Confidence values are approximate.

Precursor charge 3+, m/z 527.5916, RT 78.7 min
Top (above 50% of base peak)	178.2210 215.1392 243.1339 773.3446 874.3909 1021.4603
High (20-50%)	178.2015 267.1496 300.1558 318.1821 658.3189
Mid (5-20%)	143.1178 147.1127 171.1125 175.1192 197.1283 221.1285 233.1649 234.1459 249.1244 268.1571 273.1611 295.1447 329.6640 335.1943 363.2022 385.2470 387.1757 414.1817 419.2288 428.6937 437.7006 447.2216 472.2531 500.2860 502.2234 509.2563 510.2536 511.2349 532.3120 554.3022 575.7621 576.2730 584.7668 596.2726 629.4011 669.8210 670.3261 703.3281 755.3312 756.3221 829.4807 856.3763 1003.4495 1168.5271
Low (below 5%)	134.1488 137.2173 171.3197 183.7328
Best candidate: LEGLFFTN(+0.98)GEHTSK
P(correct): 0.99
Modifications: deamidation on N8
Calculated mass: 1579.7518 Da
Precursor error: +0.7 ppm
Explained intensity: 74%
Backbone bonds with an ion: 11 of 13
Precursor neutral mass: 1579.753 Da
Marked peaks:
mz,ion
874.3909,y8
215.1392,a2
773.3446,y7
243.1339,b2
1021.4603,y9
300.1558,b3
267.1496,int FF-CO
318.1821,int GLF
658.3189,y6
437.7006,y8²⁺
1168.5271,y10
584.7668,y10²⁺
511.2349,y9²⁺
143.1178,int GL-CO
295.1447,int FF
856.3763,y8-H2O
472.2531,y4
670.3261,y12²⁺ M+1
1003.4495,y9-H2O
249.1244,int FT
335.1943,y3
171.1125,int GL
387.1757,y7²⁺
755.3312,y7-H2O
575.7621,y10-H2O²⁺
221.1285,int FT-CO
447.2216,int EGLF
147.1127,y1
234.1459,y2
669.8210,y12²⁺
428.6937,y8-H2O²⁺
329.6640,y6²⁺
756.3221,y7-NH3
502.2234,y9-H2O²⁺

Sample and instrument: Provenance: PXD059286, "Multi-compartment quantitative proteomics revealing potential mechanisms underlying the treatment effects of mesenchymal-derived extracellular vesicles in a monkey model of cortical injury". The sample originates from Macaca mulatta. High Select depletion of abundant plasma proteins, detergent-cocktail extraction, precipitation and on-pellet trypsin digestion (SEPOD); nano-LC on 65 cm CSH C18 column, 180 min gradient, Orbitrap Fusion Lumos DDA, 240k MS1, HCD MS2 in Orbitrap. Experimental condition: material: depleted plasma; health: cortical injury of primary motor cortex; time: 14 days after injury (before second infusion). Digestion was done with trypsin. Spectra were recorded on Orbitrap Fusion Lumos using HCD fragmentation.